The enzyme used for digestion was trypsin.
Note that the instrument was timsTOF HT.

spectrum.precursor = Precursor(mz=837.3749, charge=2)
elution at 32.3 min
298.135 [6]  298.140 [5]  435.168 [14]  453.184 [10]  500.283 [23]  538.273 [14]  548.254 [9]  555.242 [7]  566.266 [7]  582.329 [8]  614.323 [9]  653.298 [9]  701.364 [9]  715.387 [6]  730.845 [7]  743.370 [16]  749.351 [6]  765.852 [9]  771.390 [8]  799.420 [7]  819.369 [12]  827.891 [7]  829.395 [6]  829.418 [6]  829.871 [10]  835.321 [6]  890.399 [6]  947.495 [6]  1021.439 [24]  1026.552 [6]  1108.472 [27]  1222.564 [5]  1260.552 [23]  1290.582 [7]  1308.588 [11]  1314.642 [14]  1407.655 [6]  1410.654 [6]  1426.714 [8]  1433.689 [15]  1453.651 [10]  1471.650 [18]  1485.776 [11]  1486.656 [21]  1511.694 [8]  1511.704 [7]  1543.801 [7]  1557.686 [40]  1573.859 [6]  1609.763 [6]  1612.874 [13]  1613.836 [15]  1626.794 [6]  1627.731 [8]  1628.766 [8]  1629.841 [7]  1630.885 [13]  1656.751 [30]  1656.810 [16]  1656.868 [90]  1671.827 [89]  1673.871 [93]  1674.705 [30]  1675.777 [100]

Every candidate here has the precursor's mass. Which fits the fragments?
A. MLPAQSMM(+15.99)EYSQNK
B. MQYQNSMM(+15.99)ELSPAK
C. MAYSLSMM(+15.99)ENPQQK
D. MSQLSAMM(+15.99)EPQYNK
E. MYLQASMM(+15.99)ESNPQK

It's C: MAYSLSMM(+15.99)ENPQQK. Matched b and y fragment ions: 0 for A, 0 for B, 11 for C, 0 for D and 0 for E.

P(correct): 95%
Identified fragments:
500.283	y4
614.323	y5
743.370	y6
890.399	y7
1021.439	y8
1108.472	y9
1308.588	y11
1471.650	y12
453.184	b4
566.266	b5
653.298	b6
1290.582	y11-H2O
1407.655	y12-CH4SO
1453.651	y12-H2O
435.168	b4-H2O
548.254	b5-H2O